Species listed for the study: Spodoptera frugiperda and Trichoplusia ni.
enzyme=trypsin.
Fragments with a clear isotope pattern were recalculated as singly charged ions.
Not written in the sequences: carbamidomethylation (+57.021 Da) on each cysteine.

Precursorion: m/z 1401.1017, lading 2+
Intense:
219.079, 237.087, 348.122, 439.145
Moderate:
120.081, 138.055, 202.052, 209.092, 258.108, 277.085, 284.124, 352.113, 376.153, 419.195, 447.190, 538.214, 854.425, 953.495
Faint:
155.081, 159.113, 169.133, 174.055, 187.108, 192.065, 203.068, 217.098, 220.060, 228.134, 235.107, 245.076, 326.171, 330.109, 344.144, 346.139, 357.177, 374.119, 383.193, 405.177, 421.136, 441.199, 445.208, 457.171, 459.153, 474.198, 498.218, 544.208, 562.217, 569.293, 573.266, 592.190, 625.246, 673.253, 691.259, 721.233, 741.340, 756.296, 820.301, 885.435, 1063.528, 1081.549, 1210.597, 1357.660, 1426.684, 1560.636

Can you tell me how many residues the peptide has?
Peptide length = 24 residues.

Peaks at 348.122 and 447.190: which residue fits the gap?
Between the peaks lies a gap of 99.068, matching valine (V), for which the residue mass is 99.068.

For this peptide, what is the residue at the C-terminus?
That is tryptophan (W).

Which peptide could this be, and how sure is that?
AM[Oxidation]EVDEEPVEDKGDIVQEFSVSDW[Dioxidation]
How sure: 0.90

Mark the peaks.
237.087 is y1, 352.113 is y2, 439.145 is y3, 538.214 is y4, 625.246 is y5, 219.079 is b2, 348.122 is b3, 447.190 is b4, 562.217 is b5, 691.259 is b6, 820.301 is b7, 1560.636 is b14, 421.136 is y3-H2O, 155.081 is b2-CH4SO, 284.124 is b3-CH4SO, 330.109 is b3-H2O, 383.193 is b4-CH4SO, 498.218 is b5-CH4SO, 544.208 is b5-H2O, 673.253 is b6-H2O, 419.195 is a4, 159.113 is int SV-CO, 187.108 is int SV, 203.068 is int SD, 217.098 is int FS-H2O, 228.134 is int VQ, 235.107 is int FS, 245.076 is int DE, 258.108 is int QE, 277.085 is int M[Oxidation]E, 326.171 is int EPV, 344.144 is int EVD, 357.177 is int VQE, 374.119 is int DEE, 376.153 is int M[Oxidation]EV, 405.177 is int QEF, 441.199 is int PVED, 569.293 is int PVEDK, 120.081 is Imm-F

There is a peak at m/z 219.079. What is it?
The identity of the m/z 219.079 peak is b2: the first 2 residues (AM), charge 1+.

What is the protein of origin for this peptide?
Nucleolar complex protein 2 homolog (LOC118272990, A0A9R0D9R8, Spodoptera frugiperda), residues 706 to 729.